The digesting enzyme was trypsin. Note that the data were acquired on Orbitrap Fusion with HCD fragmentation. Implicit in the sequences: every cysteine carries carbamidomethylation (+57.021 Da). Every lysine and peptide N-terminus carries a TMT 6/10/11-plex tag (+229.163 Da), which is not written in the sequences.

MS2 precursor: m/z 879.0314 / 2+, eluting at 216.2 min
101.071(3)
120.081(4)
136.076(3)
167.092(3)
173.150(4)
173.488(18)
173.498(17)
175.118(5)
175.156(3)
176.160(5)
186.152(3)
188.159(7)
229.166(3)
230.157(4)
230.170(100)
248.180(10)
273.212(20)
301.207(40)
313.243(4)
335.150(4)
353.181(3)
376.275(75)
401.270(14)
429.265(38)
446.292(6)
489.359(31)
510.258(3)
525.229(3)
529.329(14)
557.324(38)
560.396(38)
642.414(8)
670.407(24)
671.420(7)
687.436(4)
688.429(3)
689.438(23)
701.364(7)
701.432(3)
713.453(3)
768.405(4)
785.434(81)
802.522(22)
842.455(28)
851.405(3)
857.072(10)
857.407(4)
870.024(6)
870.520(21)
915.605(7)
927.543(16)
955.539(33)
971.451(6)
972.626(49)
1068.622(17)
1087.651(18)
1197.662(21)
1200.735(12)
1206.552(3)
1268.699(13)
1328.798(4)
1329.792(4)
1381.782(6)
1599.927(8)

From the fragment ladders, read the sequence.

Neutral precursor mass: 1756.048 Da, from m/z 879.0314 at charge 2+.

y fragments, read from the C-terminus, starting with one water and one proton (19.018):
y1 376.275: +357.257 = K(+229.16)
y2 489.359: +113.084 = L/I
y3 560.396: +71.037 = A
y4 689.438: +129.042 = E
y5 802.522: +113.084 = L/I
y6 915.605: +113.083 = L/I
y7 972.626: +57.021 = G
y8 1087.651: +115.025 = D
y9 1200.735: +113.084 = L/I
y10 1328.798: +128.063 = Q
The last y ion falls 428.26 short of MH+, which corresponds to tentatively A + Q, after taking off the terminal +229.16, order unknown

b ladder (N-terminus first), start = proton (1.007):
b1 301.207: +300.200 = A with the terminal +229.16
b2 429.265: +128.058 = Q
b3 557.324: +128.059 = Q
b4 670.407: +113.083 = L/I
b5 785.434: +115.027 = D
b6 842.455: +57.021 = G
b7 955.539: +113.084 = L/I
b8 1068.622: +113.083 = L/I
b9 1197.662: +129.040 = E
b10 1268.699: +71.037 = A
b11 1381.782: +113.083 = L/I
MH+ minus water minus the last b ion: 357.26 = K(+229.16)

Match: AQQLDGLLEALK, calculated mass 1756.050 Da. The mass differences alone cannot distinguish L from I.

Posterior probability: 0.99
Peak assignments: [(376.275, "y1"), (489.359, "y2"), (560.396, "y3"), (689.438, "y4"), (802.522, "y5"), (915.605, "y6"), (972.626, "y7"), (1087.651, "y8"), (1200.735, "y9"), (1328.798, "y10"), (301.207, "b1"), (429.265, "b2"), (557.324, "b3"), (670.407, "b4"), (785.434, "b5"), (842.455, "b6"), (955.539, "b7"), (1068.622, "b8"), (1197.662, "b9"), (1268.699, "b10"), (1381.782, "b11"), (768.405, "b5-NH3"), (273.212, "a1"), (401.270, "a2"), (529.329, "a3"), (642.414, "a4"), (927.543, "a7"), (870.024, "p-H2O 2+"), (870.520, "p-NH3 2+"), (101.071, "Imm-Q"), (230.170, "whole tag"), (1329.792, "y10 iso1")]